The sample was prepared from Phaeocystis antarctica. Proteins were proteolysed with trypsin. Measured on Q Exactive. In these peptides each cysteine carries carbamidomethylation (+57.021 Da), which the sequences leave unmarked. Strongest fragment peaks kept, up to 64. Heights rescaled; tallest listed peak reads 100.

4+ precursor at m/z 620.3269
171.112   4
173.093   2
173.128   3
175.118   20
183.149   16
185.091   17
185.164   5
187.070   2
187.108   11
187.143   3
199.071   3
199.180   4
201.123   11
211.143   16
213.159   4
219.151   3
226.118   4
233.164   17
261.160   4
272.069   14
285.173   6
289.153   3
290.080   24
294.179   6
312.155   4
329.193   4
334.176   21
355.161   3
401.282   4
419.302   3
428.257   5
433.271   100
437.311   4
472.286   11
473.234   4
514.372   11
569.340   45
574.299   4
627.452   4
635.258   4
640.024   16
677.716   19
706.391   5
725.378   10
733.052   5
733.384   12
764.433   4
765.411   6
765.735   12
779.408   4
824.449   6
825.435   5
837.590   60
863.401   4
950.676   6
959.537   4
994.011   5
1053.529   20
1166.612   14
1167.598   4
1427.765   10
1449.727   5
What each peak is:
175.118 y1
185.091 b2
285.173 y5^2+
355.161 int. PQE
472.286 y4
569.340 y5
574.299 y19^4+
706.391 y6
725.378 y12^2+
733.052 y18^3+
733.384 y18^3+ iso1
994.011 y16^2+
Putative peptide: SPPPLFDFKPQELFEHPPSIR
Match confidence: strong, 90%
Formula: C118H172N28O31
Share of listed intensity explained: 21%
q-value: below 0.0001
Protein's organism: Phaeocystis antarctica
Observed mass: 2477.278 Da
Order not fixed by the main ion series: S1-P2, P4-L5, F6-K9, P10-E15, P18-I20